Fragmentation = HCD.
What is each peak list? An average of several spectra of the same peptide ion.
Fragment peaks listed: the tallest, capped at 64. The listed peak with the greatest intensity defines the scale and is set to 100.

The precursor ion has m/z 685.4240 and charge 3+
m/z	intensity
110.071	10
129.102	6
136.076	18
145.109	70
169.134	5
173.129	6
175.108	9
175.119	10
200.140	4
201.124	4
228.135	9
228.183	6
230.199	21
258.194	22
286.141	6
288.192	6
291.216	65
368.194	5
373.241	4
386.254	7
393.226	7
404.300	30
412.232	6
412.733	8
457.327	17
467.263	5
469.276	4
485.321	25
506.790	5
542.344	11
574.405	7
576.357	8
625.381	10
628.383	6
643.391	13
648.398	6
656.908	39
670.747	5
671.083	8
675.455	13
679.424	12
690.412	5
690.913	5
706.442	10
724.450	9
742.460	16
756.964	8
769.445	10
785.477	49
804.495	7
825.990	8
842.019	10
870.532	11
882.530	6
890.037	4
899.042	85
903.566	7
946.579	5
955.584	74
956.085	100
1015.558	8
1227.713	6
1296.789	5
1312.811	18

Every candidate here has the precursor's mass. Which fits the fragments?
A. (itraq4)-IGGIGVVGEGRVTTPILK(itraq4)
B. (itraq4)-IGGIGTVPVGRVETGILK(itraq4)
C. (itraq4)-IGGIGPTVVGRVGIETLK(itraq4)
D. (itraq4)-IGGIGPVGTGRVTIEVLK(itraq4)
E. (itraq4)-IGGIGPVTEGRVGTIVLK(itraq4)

(itraq4)-IGGIGTVPVGRVETGILK(itraq4), labeled B. b and y ions matched to peaks: 13 for A, 24 for B, 15 for C, 13 for D and 12 for E.

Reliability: confident, 99%
Fragment ions:
899.04  y17++
145.11  whole tag
291.22  y1
785.48  y14++
656.91  y11++
404.30  y2
485.32  b4
258.19  b1
230.20  a1
1312.81  y11
457.33  a4
742.46  b7
675.46  y5
643.39  b6
679.42  precursor-H2O+++
870.53  y16++
542.34  b5
706.44  y12++
769.45  b15++
625.38  b6-H2O
842.02  y15++
724.45  b7-H2O
228.14  int GGI
756.96  y13++
825.99  b16++
576.36  b11++
574.41  y4
804.50  y6
903.57  y7
882.53  b17++
173.13  int TV-CO
648.40  y11-NH3++
690.91  b13++ isotope
690.41  b13++
890.04  y17-H2O++
201.12  int TV